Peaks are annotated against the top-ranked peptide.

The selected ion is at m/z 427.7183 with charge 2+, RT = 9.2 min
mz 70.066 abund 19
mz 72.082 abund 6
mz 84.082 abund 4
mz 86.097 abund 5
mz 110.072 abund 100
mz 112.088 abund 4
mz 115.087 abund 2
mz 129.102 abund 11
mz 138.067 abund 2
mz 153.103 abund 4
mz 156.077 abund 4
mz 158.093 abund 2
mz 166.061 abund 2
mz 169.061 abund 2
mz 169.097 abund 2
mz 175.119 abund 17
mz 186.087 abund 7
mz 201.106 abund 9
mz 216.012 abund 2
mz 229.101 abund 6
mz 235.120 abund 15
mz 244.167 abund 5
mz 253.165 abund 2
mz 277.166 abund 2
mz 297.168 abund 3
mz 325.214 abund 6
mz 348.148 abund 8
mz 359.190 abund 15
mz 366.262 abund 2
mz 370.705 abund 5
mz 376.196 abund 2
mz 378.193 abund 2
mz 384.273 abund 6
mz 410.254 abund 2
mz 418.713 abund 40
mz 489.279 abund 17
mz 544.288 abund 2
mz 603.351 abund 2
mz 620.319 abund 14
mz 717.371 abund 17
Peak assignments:
- 70.066: immonium P
- 86.097: immonium L/I
- 110.072: immonium H
- 112.088: immonium R-NH3
- 158.093: y1-NH3
- 175.119: y1
- 201.106: internal PM-CO
- 229.101: internal PM
- 235.120: b2
- 348.148: b3-H2O
- 359.190: y6 2+
- 376.196: y3
- 418.713: parent-H2O 2+
- 489.279: y4
- 620.319: y5
- 717.371: y6
Plausible peptides:
- HPMINSR (very strong)
Chemical formula: C35H59N13O10S | Monoisotopic mass: 853.4229 Da | Matched intensity: 78% | Order taken from the database: N5-S6

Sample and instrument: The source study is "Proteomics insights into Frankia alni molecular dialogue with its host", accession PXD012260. Biological source: Frankia alni ACN14a. Recorded for this sample: strain: ACN14a. Proteins were proteolysed with trypsin. The measurements were made on Q Exactive.